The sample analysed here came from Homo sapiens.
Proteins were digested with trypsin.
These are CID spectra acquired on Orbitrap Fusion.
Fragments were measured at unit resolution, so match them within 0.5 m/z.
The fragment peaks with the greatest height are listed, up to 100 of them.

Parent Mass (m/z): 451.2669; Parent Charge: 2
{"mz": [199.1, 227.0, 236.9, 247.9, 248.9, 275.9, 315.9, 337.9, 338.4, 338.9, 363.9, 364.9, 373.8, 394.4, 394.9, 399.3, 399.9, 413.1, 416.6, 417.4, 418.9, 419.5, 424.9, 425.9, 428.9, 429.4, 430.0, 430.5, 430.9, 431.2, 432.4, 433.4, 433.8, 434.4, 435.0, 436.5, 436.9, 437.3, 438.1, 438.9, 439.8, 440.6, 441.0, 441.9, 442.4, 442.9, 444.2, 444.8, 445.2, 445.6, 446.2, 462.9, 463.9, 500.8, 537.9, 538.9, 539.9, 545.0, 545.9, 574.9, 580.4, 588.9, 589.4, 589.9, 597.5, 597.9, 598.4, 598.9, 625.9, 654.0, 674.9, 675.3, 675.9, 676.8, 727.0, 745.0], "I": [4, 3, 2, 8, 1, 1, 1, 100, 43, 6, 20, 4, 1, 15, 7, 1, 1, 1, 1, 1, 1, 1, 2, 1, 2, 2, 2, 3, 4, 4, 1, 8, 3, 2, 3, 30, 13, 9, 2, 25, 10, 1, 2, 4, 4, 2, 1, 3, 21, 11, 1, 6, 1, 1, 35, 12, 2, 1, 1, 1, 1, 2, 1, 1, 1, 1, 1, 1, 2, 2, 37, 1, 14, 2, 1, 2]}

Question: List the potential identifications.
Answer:
- ILHVYTR (95%)

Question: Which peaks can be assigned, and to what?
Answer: y5++ 337.9 | y5+ 674.9 | y4+ 537.9 | y3+ 438.9 | b3+ 363.9 | y6++ 394.4 | y4+ isotope 538.9 | b4+ 462.9 | b3+ isotope 364.9 | b2+ 227.0 | b5+ 625.9 | b4+ isotope 463.9

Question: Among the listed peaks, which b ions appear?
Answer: b2, b3, b4 and b5.

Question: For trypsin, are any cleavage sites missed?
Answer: Zero.